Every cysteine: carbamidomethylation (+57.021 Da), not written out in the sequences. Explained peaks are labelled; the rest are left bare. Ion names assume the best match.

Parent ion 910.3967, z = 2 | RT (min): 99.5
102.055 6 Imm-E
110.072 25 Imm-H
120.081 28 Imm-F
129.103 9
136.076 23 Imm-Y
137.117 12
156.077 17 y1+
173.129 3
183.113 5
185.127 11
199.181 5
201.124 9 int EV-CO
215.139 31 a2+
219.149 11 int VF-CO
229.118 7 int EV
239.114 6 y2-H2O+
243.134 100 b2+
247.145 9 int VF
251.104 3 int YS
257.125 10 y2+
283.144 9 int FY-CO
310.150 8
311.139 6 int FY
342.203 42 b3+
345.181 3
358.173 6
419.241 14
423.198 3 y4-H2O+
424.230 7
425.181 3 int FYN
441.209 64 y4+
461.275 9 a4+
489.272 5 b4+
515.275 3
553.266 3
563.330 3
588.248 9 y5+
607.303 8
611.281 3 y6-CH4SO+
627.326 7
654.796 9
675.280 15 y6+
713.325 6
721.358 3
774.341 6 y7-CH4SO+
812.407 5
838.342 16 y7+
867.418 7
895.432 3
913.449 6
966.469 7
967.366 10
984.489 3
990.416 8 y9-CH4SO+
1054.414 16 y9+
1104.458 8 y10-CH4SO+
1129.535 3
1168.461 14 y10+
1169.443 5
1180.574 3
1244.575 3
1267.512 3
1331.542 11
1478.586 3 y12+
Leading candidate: LEVFYNSEYSM(+15.99)PSTH
How sure: 99%
Modifications: oxidation on M11
Chemical formula: C81H114N18O28S
Matched intensity: 73%
Bonds covered: 11 of 14
Order not shown by the fragments: L1-E2, S7-E8, P12-S13

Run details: The biological material was derived from Homo sapiens. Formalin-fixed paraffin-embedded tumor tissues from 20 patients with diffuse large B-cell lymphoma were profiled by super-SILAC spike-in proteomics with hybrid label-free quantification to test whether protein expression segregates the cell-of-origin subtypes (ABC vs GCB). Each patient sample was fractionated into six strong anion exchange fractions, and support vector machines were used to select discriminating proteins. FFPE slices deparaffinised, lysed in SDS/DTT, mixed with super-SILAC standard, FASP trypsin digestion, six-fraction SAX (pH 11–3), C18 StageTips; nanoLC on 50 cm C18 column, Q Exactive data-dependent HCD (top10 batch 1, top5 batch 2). How were the ions fragmented? By HCD.